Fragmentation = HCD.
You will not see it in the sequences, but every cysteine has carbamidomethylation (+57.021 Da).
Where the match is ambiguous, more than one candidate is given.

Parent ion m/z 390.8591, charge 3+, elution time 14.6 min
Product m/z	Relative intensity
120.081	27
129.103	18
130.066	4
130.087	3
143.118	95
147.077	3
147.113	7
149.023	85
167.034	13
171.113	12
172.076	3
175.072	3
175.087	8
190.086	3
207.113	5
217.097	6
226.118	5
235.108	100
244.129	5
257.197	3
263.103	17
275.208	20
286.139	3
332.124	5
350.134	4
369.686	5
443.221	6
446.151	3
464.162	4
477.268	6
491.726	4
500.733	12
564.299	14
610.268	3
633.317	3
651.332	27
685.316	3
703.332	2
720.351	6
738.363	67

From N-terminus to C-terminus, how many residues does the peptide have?
Its length is 11 residues.

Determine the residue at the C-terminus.
The residue is lysine (K).

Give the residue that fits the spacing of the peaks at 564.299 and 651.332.
The peaks are 87.033 apart, matching serine (S) with residue mass 87.032.

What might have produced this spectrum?
GIDFSSSSDKK [near certain, 99%]

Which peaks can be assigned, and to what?
235.108: int(FS); 143.118: a2; 738.363: y7; 120.081: imm F; 651.332: y6; 275.208: y2; 129.103: y1-H2O; 263.103: int(DF); 564.299: y5; 171.113: b2; 500.733: y9++; 147.113: y1; 217.097: int(FS-H2O); 443.221: y8++; 720.351: y7-H2O; 477.268: y4; 332.124: int(DFS-H2O); 369.686: y7++; 244.129: int(DK); 207.113: int(FS-CO); 491.726: y9-H2O++; 350.134: int(DFS); 130.087: y1-NH3; 175.072: int(SS); 286.139: b3; 633.317: y6-H2O; 257.197: y2-H2O; 147.077: int(SS-CO)

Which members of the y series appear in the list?
y1, y2, y4, y5, y6, y7, y8 and y9.

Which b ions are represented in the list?
b2 and b3.

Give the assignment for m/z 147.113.
The peak at m/z 147.113 is the ion y1, which here means the last residue (K), charge 1+.